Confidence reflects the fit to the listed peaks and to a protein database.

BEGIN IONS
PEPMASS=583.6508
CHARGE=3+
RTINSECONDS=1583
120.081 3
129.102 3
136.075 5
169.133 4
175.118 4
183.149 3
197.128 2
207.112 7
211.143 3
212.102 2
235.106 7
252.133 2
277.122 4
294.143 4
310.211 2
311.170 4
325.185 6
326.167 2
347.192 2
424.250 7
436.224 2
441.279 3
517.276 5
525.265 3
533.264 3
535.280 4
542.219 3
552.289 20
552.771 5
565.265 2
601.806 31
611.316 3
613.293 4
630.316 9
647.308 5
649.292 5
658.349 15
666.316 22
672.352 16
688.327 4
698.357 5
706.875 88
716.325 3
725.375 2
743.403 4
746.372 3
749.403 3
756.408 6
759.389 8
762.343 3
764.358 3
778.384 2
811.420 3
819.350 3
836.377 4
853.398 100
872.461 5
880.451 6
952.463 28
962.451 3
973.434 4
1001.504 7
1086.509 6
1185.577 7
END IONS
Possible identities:
1. PVQVQPVEISPEVAEK (confidence 0.90)
Chemical formula: C78H129N19O26
Calculated mass: 1747.9356 Da
Mass error: -2.9 ppm
Matched intensity: 12%
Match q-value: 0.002
Residues whose order the peaks leave open: P1-V2, Q5-V7, P11-V13, A14-K16
Assignments: 129.102: y_1-H2O | 169.133: a_2 | 197.128: b_2 | 325.185: b_3 | 347.192: y_3 | 424.250: b_4 | 535.280: b_5-NH3 | 672.352: y_6 | 759.389: y_7 | 872.461: y_8 | 1001.504: y_9

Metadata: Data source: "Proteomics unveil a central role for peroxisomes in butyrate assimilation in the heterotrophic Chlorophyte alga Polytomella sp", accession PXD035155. The sample material stems from Polytomella sp. SAG 198.80. The peptides result from digestion with trypsin. MS/MS acquired on Q Exactive HF.